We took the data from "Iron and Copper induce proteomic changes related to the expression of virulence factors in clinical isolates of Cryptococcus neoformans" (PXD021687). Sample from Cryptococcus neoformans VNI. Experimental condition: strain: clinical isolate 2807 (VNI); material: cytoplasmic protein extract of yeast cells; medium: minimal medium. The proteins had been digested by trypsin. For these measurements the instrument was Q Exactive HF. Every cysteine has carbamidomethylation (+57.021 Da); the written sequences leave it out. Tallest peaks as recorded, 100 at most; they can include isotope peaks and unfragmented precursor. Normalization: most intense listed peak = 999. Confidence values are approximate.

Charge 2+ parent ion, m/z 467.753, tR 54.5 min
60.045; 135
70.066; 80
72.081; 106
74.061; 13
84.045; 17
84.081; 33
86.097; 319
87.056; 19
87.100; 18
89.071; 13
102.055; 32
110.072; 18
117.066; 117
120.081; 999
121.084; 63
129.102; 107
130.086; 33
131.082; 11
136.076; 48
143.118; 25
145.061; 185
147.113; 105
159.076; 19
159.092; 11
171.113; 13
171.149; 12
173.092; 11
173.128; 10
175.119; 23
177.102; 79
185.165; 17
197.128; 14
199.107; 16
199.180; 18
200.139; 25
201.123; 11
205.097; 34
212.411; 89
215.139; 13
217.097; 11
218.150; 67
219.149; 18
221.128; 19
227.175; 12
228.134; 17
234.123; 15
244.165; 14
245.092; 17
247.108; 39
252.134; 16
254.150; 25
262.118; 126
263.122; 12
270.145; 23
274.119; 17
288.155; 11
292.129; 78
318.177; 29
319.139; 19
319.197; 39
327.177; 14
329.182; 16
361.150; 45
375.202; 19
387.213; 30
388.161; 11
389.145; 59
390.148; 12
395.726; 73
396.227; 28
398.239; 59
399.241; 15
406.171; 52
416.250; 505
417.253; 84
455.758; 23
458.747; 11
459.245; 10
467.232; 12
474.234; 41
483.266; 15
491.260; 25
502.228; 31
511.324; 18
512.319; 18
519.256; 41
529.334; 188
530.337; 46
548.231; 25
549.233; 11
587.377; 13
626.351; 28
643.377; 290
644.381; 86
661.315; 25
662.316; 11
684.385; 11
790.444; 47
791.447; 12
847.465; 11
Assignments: 147.113 is y1, 218.150 is y2, 319.197 is y3, 416.250 is y4, 529.334 is y5, 643.377 is y6, 790.444 is y7, 395.726 is y7 2+, 847.465 is y8, 145.061 is b2, 292.129 is b3, 406.171 is b4, 519.256 is b5, 129.102 is y1-H2O, 130.086 is y1-NH3, 200.139 is y2-H2O, 201.123 is y2-NH3, 398.239 is y4-H2O, 511.324 is y5-H2O, 626.351 is y6-NH3, 387.213 is y7-NH3 2+, 274.119 is b3-H2O, 388.161 is b4-H2O, 389.145 is b4-NH3, 502.228 is b5-NH3, 60.045 is a1, 117.066 is a2, 491.260 is a5, 458.747 is parent-H2O 2+, 171.113 is internal PT-CO, 173.092 is internal TA, 177.102 is internal GF-CO, 199.107 is internal PT, 205.097 is internal GF, 228.134 is internal NL, 234.123 is internal FN-CO, 252.134 is internal PTA-H2O, 262.118 is internal FN, 270.145 is internal PTA, 319.139 is internal GFN, 375.202 is internal FNL, 70.066 is P immonium, 74.061 is T immonium, 84.081 is K-NH3 immonium, 86.097 is L/I immonium, 87.056 is N immonium, 120.081 is F immonium, 87.100 is L/I immonium M+1, 121.084 is F immonium M+1, 263.122 is internal FN M+1, 390.148 is b4-NH3 M+1, 396.227 is y7 2+ M+1, 399.241 is y4-H2O M+1, 417.253 is y4 M+1, 459.245 is parent-H2O 2+ M+1, 530.337 is y5 M+1, 644.381 is y6 M+1, 791.447 is y7 M+1
Likeliest peptide: SGFNLPTAK
Certainty: 0.99
Could also be: nothing close
PTMs: none
Calculated mass: 933.4920 Da
Cleavages seen: 8 of 8
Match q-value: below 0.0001
Organism: Cryptococcus neoformans
Measured neutral mass: 933.491 Da